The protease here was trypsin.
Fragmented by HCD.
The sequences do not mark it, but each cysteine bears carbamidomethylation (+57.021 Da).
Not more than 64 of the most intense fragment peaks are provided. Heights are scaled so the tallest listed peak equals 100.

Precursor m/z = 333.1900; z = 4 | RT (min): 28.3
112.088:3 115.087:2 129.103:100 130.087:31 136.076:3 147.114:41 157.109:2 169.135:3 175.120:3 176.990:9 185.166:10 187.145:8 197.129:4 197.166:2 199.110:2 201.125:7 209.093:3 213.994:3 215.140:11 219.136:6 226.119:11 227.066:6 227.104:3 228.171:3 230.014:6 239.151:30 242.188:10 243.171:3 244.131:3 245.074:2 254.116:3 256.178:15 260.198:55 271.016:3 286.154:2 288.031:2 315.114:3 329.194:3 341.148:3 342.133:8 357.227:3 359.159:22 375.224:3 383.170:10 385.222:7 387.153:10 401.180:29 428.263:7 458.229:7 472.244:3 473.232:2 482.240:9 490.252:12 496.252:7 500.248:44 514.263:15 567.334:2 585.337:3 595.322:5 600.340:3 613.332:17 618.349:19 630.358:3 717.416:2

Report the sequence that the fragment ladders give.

Since the precursor at m/z 333.1900 has charge 4+, its neutral mass is 1328.731 Da.

y series, read from the C-terminus, starting from water plus a proton (19.018):
y1 147.114: +128.096 = K
y2 260.198: +113.084 = L/I
y3 375.224: +115.026 = D
y4 490.252: +115.028 = D
y5 618.349: +128.097 = K
y6 717.416: +99.067 = V
From the final y ion to the full peptide (MH+): 612.32 = residues left unassigned

b series, read from the N-terminus, starting from a proton (1.007):
b2 256.178: +255.171 = a gap, perhaps R + V
b3 385.222: +129.044 = a gap consistent with E
b4 500.248: +115.026 = D
b5 613.332: +113.084 = L/I

Result: {255.171}{129.044}DLVKDDLK, incomplete where a mass is shown. Mass does not tell L from I, so L stands for either.

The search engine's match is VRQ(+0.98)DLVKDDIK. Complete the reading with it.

VR weighs 255.170, for the gap of 255.171.
Q(+0.98) weighs 129.043, for the gap of 129.044.
Its calculated mass is 1328.730 Da, and the precursor gives 1328.731.

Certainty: 0.99
Matched peaks:
| m/z | ion |
|---|---|
| 112.088 | immonium R-17 |
| 129.103 | y1-18 |
| 130.087 | y1-17 |
| 147.114 | y1 |
| 228.171 | internal VK |
| 239.151 | b2-17 |
| 242.188 | y2-18 |
| 243.171 | y2-17 |
| 244.131 | internal KD |
| 256.178 | b2 |
| 260.198 | y2 |
| 286.154 | internal RQ(+0.98) |
| 357.227 | a3 |
| 359.159 | internal KDD |
| 375.224 | y3 |
| 385.222 | b3 |
| 401.180 | internal RQ(+0.98)D |
| 458.229 | internal VKDD |
| 472.244 | y4-18 |
| 482.240 | b4-18 |
| 490.252 | y4 |
| 500.248 | b4 |
| 514.263 | internal RQ(+0.98)DL |
| 585.337 | a5 |
| 595.322 | b5-18 |
| 600.340 | y5-18 |
| 613.332 | b5 |
| 618.349 | y5 |
| 717.416 | y6 |